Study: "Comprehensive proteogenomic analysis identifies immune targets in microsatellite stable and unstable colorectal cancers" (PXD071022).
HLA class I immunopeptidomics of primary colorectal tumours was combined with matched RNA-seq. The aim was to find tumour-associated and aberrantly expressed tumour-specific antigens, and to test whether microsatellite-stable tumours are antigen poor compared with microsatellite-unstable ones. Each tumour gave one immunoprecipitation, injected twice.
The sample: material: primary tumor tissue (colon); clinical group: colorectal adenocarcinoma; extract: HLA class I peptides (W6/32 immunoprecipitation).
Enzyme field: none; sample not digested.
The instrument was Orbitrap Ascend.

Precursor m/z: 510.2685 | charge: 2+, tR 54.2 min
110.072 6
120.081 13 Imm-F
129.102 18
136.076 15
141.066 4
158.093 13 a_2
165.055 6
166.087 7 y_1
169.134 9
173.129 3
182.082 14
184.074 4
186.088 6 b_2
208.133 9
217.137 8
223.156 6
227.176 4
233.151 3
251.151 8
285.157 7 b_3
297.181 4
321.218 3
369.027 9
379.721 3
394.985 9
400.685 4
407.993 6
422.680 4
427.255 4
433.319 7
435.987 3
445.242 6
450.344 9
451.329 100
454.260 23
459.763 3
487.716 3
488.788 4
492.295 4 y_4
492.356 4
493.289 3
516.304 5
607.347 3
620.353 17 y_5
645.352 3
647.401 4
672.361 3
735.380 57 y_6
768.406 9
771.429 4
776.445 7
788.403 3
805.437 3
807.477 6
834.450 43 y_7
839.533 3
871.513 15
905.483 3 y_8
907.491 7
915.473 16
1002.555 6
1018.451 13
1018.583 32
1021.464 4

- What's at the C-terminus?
  F (phenylalanine).

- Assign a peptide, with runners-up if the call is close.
  NAVDQARVF
Confidence: secure

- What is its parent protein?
  Utrophin (UTRN, P46939), residues 2618 to 2626.